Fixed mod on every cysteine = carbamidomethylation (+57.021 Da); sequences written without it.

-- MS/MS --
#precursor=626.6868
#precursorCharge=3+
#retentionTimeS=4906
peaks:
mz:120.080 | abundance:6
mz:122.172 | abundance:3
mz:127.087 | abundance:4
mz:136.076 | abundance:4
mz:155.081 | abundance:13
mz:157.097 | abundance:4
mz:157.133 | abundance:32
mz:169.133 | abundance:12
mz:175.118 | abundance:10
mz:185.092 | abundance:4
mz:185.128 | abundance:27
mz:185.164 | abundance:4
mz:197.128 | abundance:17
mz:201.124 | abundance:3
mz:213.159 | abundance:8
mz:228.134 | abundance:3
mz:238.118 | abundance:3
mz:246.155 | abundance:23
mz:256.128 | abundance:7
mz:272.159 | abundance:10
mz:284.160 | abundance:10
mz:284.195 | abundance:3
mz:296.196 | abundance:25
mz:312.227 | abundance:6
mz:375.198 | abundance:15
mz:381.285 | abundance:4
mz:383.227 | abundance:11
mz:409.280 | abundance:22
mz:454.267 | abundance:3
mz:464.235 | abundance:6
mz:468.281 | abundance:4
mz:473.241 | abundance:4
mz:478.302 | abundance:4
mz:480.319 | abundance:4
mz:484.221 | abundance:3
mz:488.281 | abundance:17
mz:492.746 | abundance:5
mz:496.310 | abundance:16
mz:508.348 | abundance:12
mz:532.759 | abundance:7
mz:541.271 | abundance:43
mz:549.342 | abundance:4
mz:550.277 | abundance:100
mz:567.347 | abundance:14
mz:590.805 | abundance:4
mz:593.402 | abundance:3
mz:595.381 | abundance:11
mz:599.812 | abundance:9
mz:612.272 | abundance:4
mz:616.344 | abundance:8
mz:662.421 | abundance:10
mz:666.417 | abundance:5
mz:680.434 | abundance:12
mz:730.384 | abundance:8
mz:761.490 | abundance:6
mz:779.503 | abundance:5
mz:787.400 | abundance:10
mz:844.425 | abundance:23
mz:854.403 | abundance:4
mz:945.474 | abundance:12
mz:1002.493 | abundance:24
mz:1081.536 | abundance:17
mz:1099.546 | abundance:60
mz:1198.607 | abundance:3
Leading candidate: ALSPVVLVPGTGGNQLEAR [very high, 99%]
Mods: none
Elemental formula: C82H140N24O26
Error: +0.8 ppm
Explained intensity: 89%
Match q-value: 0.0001
Species: Marchantia polymorpha
Measured neutral mass: 1877.039 Da
Annotated peaks: 127.087 is internal-PG-CO, 155.081 is internal-PG, 157.097 is internal-SP-CO, 157.133 is a2+, 169.133 is internal-PV-CO, 175.118 is y1+, 185.092 is internal-SP, 185.128 is b2+, 185.164 is internal-VL-CO, 197.128 is internal-PV, 201.124 is internal-LS, 213.159 is internal-VL, 238.118 is internal-PGT-H2O, 246.155 is y2+, 256.128 is internal-PGT, 272.159 is b3+, 284.160 is internal-SPV, 296.196 is internal-PVV, 312.227 is internal-VVL, 375.198 is y3+, 383.227 is internal-SPVV, 409.280 is internal-PVVL, 464.235 is y9-H2O++, 468.281 is b5+, 473.241 is y9++, 488.281 is y4+, 492.746 is y10-H2O++, 508.348 is internal-PVVLV, 541.271 is y11-H2O++, 549.342 is b6-H2O+, 550.277 is y11++, 567.347 is b6+, 590.805 is y12-H2O++, 599.812 is y12++, 616.344 is y5+, 662.421 is b7-H2O+, 680.434 is b7+, 730.384 is y6+, 761.490 is b8-H2O+, 779.503 is b8+, 787.400 is y7+, 844.425 is y8+, 945.474 is y9+, 1002.493 is y10+, 1081.536 is y11-H2O+, 1099.546 is y11+, 1198.607 is y12+

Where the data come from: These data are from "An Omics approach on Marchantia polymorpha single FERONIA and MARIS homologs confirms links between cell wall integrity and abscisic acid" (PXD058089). Sample organism: Marchantia polymorpha. Recorded for this sample: run type: fraction series; material: thallus with rhizoids; pooled conditions: Tak-1, Tak-2, Mpfer-1, Mpmri-1; extract: strong cation exchange fractionation; fraction: SCX fraction 6. Digestion: trypsin. Spectra were acquired by HCD fragmentation; the instrument was Q Exactive Plus.